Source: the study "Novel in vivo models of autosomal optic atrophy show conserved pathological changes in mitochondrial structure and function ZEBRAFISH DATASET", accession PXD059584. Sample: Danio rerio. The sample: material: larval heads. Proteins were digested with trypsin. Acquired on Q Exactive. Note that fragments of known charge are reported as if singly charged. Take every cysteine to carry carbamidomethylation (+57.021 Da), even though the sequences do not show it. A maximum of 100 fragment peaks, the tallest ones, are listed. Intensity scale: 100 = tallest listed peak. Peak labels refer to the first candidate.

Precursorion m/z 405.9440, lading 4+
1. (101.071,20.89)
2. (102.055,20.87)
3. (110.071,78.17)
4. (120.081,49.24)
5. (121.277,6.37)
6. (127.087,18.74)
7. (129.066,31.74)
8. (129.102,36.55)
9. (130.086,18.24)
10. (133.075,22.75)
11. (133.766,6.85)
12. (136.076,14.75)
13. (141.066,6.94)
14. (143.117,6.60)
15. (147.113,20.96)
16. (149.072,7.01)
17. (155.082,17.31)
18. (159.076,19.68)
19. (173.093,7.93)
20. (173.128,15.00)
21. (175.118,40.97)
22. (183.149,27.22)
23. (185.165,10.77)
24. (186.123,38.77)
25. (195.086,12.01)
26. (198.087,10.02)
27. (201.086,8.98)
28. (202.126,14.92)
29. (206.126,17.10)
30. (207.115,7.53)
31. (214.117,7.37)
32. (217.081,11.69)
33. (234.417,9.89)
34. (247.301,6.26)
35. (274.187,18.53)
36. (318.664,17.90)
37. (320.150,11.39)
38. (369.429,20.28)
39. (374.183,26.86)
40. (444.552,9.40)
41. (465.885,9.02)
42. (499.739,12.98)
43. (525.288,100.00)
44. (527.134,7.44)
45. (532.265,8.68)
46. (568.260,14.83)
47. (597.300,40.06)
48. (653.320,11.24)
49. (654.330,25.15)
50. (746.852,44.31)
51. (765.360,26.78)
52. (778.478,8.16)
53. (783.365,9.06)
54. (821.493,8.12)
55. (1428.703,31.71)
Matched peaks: 525.288 -> y5, 110.071 -> imm H, 746.852 -> y14^2+, 175.118 -> y1, 129.066 -> b2, 1428.703 -> y14-CH4SO, 765.360 -> y7-H2O, 654.330 -> y6, 101.071 -> a2, 102.055 -> imm E, 159.076 -> int. SA, 127.087 -> int. GP-CO, 274.187 -> y2, 318.664 -> y6-H2O^2+, 155.082 -> int. GP, 206.126 -> y3^2+, 568.260 -> y11^2+, 499.739 -> y10^2+, 195.086 -> int. HG, 465.885 -> y13^3+, 201.086 -> int. AE, 173.093 -> int. AE-CO, 141.066 -> int. SA-H2O
Candidates, best first:
1) AGPIM(ox)HGSAEEGGHVR (99%)
Elemental formula: C66H105N23O23S
Monoisotopic mass: 1619.7474 Da
Error: -0.3 ppm
Matched intensity: 54%
Bond coverage: 9 of 15
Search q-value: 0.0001
Protein's organism: Danio rerio
Order not shown by the fragments: A1-G2, I4-M5, G7-E10